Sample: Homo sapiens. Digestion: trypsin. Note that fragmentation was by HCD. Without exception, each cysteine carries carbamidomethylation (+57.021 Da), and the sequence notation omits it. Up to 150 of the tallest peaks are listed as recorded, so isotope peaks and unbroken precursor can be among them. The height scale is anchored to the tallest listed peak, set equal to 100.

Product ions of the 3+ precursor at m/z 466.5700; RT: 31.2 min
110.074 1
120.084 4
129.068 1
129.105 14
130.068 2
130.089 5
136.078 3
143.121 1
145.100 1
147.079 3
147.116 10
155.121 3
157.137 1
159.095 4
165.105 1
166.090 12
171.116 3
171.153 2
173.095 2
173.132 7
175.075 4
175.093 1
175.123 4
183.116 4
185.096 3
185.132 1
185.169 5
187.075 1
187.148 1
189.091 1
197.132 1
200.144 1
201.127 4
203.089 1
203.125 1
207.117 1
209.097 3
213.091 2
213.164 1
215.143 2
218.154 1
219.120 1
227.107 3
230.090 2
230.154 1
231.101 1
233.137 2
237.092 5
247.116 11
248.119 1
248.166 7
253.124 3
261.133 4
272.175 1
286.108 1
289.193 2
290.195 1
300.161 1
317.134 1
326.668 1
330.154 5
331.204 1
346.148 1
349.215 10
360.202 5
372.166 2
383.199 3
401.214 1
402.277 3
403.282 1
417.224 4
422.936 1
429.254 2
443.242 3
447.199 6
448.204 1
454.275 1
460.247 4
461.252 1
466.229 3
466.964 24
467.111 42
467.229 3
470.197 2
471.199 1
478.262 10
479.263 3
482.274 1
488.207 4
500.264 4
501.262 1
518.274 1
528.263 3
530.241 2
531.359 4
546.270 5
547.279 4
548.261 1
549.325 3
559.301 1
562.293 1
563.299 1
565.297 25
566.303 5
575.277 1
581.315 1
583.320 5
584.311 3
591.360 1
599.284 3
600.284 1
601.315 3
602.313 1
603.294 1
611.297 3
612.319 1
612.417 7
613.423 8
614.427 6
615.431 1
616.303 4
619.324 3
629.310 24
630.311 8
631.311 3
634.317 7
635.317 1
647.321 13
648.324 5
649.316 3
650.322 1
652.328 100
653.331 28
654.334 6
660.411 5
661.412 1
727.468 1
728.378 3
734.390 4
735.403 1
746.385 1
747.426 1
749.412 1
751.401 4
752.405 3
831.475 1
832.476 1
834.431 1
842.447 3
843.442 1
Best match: VM[Oxidation]LGETVSSETTK
Est. probability: 90%
Modifications: oxidation on M2
Formula: C57H100N14O24S
Precursor mass error: +9.0 ppm
Explained intensity: 52%
Bond coverage: 11 of 12
Source protein: E3 ubiquitin-protein ligase E3D (UBE3D, Q7Z6J8)
Location: 214-226
Protein's organism: Homo sapiens
Matched peaks: 129.105 y1-18 | 130.089 y1-17 | 147.116 y1 | 183.116 b2-64 | 219.120 a2 | 230.154 y2-18 | 247.116 b2 | 248.119 b2 13C | 248.166 y2 | 326.668 y6^2 | 331.204 y3-18 | 349.215 y3 | 360.202 b3 | 417.224 b4 | 460.247 y4-18 | 461.252 y4-18 13C | 478.262 y4 | 479.263 y4 13C | 482.274 b5-64 | 518.274 a5 | 528.263 b5-18 | 546.270 b5 | 548.261 y5-17 | 565.297 y5 | 566.303 y5 13C | 583.320 b6-64 | 619.324 a6 | 629.310 b6-18 | 630.311 b6-18 13C | 631.311 b6-18 13C2 | 634.317 y6-18 | 635.317 y6-18 13C | 647.321 b6 | 648.324 b6 13C | 652.328 y6 | 653.331 y6 13C | 654.334 y6 13C2 | 728.378 b7-18 | 746.385 b7 | 751.401 y7 | 752.405 y7 13C | 834.431 y8-18